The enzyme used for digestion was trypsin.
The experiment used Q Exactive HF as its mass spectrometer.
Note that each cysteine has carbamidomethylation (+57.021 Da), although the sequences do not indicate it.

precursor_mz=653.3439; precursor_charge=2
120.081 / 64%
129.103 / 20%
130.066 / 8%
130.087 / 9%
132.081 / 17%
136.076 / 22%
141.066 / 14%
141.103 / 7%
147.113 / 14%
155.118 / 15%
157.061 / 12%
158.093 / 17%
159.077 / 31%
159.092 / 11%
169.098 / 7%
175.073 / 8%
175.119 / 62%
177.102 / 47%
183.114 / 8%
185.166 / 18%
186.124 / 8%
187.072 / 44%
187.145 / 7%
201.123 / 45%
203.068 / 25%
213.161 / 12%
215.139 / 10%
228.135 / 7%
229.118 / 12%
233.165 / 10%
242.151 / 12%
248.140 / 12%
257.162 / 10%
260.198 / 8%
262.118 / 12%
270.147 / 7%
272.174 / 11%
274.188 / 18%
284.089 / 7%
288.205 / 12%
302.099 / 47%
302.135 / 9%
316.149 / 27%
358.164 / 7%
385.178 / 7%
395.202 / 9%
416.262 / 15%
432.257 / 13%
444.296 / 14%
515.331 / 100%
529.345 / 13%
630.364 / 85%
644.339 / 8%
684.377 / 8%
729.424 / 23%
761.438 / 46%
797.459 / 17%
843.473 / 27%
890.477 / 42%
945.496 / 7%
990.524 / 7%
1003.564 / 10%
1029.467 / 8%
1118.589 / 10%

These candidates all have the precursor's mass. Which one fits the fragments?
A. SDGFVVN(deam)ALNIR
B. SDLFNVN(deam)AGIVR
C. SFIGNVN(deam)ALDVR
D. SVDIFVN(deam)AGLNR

It's B: SDLFNVN(deam)AGIVR. The b and y ions that match come to 4 for A, 10 for B, 2 for C and 2 for D.

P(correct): 99%
Ions assigned: 175.119 is y1; 274.188 is y2; 444.296 is y4; 515.331 is y5; 630.364 is y6; 729.424 is y7; 843.473 is y8; 990.524 is y9; 203.068 is b2; 316.149 is b3; 158.093 is y1-NH3; 257.162 is y2-NH3; 175.073 is a2; 644.339 is prec-H2O++; 242.151 is internal AGI; 120.081 is imm F